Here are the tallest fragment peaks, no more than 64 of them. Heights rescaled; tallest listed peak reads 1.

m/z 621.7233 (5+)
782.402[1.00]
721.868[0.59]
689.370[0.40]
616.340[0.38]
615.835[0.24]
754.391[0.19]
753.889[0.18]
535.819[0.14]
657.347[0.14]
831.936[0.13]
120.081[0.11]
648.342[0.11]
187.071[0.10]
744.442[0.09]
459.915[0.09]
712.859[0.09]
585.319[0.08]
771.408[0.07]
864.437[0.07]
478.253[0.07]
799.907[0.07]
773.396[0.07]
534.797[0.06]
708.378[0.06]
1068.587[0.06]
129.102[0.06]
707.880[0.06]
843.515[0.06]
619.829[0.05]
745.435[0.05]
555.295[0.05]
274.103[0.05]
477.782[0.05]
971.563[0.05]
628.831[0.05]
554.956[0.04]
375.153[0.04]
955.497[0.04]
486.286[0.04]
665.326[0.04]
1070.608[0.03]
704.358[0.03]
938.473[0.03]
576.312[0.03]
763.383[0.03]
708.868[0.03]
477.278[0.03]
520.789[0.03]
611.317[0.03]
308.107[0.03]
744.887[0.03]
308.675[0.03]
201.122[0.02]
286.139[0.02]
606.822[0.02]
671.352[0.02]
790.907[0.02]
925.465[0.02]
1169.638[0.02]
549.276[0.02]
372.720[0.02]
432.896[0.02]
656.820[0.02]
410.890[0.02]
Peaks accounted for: 616.340 [y_6], 308.675 [y_6^2], 744.442 [y_7 +K], 372.720 [y_7^2], 843.515 [y_8 +V], 971.563 [y_9 +Q], 486.286 [y_9^2], 535.819 [y_10^2 +V], 615.835 [y_11^2 +C(+57.02)], 410.890 [y_11^3], 689.370 [y_12^2 +F], 459.915 [y_12^3], 753.889 [y_13^2 +E], 782.402 [y_14^2 +G], 831.936 [y_15^2 +V], 554.956 [y_15^3], 955.497 [b_8], 478.253 [b_8^2], 1068.587 [b_9 +L], 534.797 [b_9^2], 1169.638 [b_10 +T], 585.319 [b_10^2], 628.831 [b_11^2 +S], 657.347 [b_12^2 +G], 721.868 [b_13^2 +E], 771.408 [b_14^2 +V], 799.907 [b_15^2 +G], 864.437 [b_16^2 +E], 477.278 [y_9-H2O^2], 606.822 [y_11-H2O^2], 744.887 [y_13-H2O^2], 773.396 [y_14-H2O^2], 938.473 [b_8-NH3], 576.312 [b_10-H2O^2], 619.829 [b_11-H2O^2], 648.342 [b_12-H2O^2], 712.859 [b_13-H2O^2], 790.907 [b_15-H2O^2], 187.071 [int(GE)], 201.122 [int(SL)], 274.103 [int(SGE)], 286.139 [int(GEV)], 308.107 [int(FC(+57.02))], 375.153 [int(TSGE)], 120.081 [Imm-F], 555.295 [y_15^3 isotope], 754.391 [y_13^2 isotope]
Peptide matches:
1. VKHENFSLLTSGEVGEFC(+57.02)VQVKPSVASR (99%)
Mods: carbamidomethylation on C18; Monoisotopic mass: 3103.5761 Da; Intensity explained: 90%

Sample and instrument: Conditions of this sample: run type: standard. The technique used to fragment the peptides was HCD. The peptides are synthetic standards.